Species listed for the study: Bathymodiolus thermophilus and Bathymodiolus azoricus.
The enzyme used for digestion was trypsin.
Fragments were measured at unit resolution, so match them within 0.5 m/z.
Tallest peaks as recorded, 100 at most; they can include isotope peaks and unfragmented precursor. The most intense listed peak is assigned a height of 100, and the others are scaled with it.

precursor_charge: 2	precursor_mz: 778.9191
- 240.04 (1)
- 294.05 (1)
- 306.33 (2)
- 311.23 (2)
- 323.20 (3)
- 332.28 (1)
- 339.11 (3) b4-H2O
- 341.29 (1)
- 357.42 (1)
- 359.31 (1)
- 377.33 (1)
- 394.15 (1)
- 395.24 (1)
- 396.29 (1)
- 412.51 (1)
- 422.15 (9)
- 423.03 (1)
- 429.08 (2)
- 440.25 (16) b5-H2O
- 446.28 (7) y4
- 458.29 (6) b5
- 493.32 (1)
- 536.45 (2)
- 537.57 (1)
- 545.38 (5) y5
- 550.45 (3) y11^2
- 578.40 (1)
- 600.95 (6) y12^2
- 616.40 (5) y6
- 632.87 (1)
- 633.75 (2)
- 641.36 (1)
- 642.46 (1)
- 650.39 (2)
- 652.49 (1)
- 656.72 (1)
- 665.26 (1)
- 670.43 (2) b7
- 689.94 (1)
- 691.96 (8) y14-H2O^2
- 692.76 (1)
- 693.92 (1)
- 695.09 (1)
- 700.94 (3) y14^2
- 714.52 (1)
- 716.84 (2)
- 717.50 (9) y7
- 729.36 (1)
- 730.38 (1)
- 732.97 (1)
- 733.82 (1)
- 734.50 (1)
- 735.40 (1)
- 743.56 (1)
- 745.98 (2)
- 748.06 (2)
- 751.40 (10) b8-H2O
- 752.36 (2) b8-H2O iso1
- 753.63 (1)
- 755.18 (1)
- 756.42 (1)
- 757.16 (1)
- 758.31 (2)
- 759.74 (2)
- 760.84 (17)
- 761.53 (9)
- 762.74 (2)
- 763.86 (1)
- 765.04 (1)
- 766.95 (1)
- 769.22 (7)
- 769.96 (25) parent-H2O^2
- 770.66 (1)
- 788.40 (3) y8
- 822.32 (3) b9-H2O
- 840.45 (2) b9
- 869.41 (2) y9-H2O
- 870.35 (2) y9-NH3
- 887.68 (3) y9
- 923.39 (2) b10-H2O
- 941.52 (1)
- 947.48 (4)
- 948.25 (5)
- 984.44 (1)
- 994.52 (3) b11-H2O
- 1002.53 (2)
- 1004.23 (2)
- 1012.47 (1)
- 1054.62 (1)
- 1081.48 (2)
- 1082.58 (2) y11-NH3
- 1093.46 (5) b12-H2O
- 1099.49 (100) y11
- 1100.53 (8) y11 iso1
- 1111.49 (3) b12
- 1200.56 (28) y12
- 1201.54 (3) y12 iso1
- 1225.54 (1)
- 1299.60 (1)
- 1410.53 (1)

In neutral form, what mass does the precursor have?
The value is 1555.824 Da, the product of (m/z − 1.00728) and 2.

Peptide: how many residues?
The peptide is 16 residues long.

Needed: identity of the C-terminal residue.
K, that is, lysine.

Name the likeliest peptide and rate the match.
VGTVTPDVATAVNNAK 99%